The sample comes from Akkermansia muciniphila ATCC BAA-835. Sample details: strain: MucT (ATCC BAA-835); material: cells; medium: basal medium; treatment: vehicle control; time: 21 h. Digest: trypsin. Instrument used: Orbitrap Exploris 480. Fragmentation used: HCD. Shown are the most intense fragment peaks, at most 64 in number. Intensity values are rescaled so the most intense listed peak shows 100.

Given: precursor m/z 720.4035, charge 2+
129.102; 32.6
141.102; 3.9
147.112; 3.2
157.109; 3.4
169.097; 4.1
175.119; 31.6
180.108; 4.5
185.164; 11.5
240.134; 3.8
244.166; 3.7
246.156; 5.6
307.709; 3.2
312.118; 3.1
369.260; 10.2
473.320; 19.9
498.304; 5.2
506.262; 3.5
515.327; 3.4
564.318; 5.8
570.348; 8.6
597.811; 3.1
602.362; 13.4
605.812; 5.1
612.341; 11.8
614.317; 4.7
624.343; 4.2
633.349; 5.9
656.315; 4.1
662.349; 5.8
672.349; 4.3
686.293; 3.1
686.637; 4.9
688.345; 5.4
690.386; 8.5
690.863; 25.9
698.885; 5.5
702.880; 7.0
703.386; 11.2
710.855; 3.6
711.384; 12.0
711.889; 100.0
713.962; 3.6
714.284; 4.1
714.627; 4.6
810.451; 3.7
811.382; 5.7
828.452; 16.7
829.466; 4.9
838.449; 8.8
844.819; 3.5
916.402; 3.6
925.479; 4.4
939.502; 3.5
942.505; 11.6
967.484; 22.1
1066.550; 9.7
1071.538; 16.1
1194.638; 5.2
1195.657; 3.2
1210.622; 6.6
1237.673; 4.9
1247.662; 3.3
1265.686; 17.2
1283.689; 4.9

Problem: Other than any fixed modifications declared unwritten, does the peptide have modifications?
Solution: No, none.

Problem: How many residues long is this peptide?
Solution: It has 12 residues.

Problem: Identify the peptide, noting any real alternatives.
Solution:
- VIRENPEEVKAR, firm, 99%

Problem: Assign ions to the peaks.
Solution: 711.889 = p-NH3++, 175.119 = y1, 967.484 = b8, 473.320 = y4, 1265.686 = b11, 828.452 = y7, 1071.538 = y9, 602.362 = y5, 612.341 = b5, 942.505 = y8, 185.164 = a2, 369.260 = b3, 1066.550 = b9, 838.449 = b7, 1210.622 = y10-NH3, 633.349 = b11++, 662.349 = y11-NH3++, 246.156 = y2, 498.304 = b4, 1194.638 = b10, 605.812 = y10-NH3++, 614.317 = y10++, 925.479 = y8-NH3, 624.343 = b11-H2O++, 810.451 = y7-H2O, 157.109 = y1-H2O, 1247.662 = b11-H2O